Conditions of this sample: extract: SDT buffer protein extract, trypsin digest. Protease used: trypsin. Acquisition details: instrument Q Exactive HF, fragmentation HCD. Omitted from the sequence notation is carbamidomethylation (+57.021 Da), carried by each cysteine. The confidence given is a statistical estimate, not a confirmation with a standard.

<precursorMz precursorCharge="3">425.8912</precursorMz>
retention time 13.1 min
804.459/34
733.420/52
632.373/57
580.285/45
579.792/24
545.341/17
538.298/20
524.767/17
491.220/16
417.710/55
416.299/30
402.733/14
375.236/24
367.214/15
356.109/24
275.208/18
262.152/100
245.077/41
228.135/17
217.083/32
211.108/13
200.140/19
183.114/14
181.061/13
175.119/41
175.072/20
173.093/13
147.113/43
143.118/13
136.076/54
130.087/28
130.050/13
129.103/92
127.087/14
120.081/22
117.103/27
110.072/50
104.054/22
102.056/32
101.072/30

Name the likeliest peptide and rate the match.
{"VQDEATSELRK": "very strong"}

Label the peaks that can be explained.
147.113 y1
416.299 y3
545.341 y4
632.373 y5
733.420 y6
367.214 y6(2+)
804.459 y7
402.733 y7(2+)
524.767 y9(2+)
228.135 b2
129.103 y1-H2O
130.087 y1-NH3
579.792 y10-H2O(2+)
580.285 y10-NH3(2+)
211.108 b2-NH3
200.140 a2
101.072 imm. Q
102.056 imm. E

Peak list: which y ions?
y1, y3, y4, y5, y6, y7 and y9.

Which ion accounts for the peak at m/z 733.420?
Ion: y6. m/z: 733.420. Corresponds to the last 6 residues (TSELRK), charge 1+.

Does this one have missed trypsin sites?
1: after R10.